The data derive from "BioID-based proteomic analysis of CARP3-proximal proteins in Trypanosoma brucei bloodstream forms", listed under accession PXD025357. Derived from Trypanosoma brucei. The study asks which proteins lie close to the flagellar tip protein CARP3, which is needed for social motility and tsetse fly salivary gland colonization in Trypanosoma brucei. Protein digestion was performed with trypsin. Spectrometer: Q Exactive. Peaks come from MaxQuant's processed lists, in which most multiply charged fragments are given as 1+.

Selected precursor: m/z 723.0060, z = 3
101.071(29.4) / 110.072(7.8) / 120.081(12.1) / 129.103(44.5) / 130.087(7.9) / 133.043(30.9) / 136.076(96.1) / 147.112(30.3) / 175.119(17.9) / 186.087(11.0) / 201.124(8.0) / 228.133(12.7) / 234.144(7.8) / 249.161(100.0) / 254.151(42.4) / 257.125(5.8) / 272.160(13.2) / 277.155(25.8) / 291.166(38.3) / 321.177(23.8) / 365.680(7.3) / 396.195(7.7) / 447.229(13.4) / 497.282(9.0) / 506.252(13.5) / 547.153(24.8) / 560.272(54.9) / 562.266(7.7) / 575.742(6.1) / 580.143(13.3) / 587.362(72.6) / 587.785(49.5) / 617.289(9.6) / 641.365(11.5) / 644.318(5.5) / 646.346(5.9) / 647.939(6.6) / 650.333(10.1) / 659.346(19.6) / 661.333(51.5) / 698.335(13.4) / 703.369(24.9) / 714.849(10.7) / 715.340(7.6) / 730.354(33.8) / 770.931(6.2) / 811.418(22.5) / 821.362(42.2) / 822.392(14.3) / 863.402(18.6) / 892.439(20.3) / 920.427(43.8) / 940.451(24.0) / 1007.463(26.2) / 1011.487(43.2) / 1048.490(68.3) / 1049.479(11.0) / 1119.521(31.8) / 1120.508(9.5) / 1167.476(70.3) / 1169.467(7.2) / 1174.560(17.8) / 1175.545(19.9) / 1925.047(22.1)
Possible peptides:
1. M[Dioxidation]REIVC[Carbamidomethyl]VQAGQC[Carbamidomethyl]GNQIGSK (85%)
Mods: dioxidation on M1, carbamidomethylation on C6 and carbamidomethylation on C12; Chemical formula: C85H147N29O31S3; Calculated monoisotopic mass: 2165.9980 Da; Matched intensity: 36%; Neutral mass: 2165.996 Da
Ion assignments:
101.071  Imm-Q
129.103  y1-H2O+
130.087  y1-NH3+
133.043  Imm-C(cam)
147.112  y1+
234.144  y2+
257.125  internal-QAG
291.166  y3+
560.272  b9++
562.266  b4+
646.346  y6+
661.333  b5+
703.369  y7+
821.362  b6+
863.402  y8+
892.439  a7+
920.427  b7+
1048.490  b8+
1119.521  b9+